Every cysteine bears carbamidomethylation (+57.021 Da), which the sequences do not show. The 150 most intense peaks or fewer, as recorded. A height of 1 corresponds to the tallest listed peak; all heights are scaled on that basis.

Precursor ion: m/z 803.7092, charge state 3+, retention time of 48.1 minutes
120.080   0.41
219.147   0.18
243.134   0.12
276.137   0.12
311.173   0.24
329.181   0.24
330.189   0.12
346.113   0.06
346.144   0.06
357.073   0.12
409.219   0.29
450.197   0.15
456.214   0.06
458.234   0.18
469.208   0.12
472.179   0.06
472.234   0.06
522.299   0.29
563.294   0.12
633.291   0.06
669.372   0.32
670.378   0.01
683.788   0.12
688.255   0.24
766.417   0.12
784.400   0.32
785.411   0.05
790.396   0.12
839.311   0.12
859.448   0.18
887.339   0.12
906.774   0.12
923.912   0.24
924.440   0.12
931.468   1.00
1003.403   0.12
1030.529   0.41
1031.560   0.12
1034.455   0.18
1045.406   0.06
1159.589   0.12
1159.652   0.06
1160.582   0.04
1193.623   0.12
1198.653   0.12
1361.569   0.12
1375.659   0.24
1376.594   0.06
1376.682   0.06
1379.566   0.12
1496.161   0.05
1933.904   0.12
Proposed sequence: GAFSISPDQMTDEVFDFIFSR
Confidence: 99%
Modified residues: none | Chemical formula: C109H157N25O35S | Calculated monoisotopic mass: 2408.0995 Da | Precursor mass error: +2.6 ppm | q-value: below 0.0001 | Order not shown by the fragments: G1-F3, S4-S6, P7-M10, T11-D12, F19-R21
Fragment assignments:
ion	m/z
imm(F)	120.080
b3	276.137
y3	409.219
b5-H2O	458.234
y4	522.299
b6	563.294
y5	669.372
y5 isotope	670.378
y6	784.400
y6 isotope	785.411
y15++	923.912
y7	931.468
y8	1030.529
b10	1034.455
y9	1159.589
b13-H2O	1361.569
y11	1375.659
b13	1379.566

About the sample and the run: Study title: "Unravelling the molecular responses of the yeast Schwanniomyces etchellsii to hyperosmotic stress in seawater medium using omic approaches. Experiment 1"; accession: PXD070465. The sample: organism: Schwanniomyces etchellsii; strain: CECT 11406; material: yeast cells. Enzymatic digestion was performed using trypsin. Recorded on TripleTOF 6600+.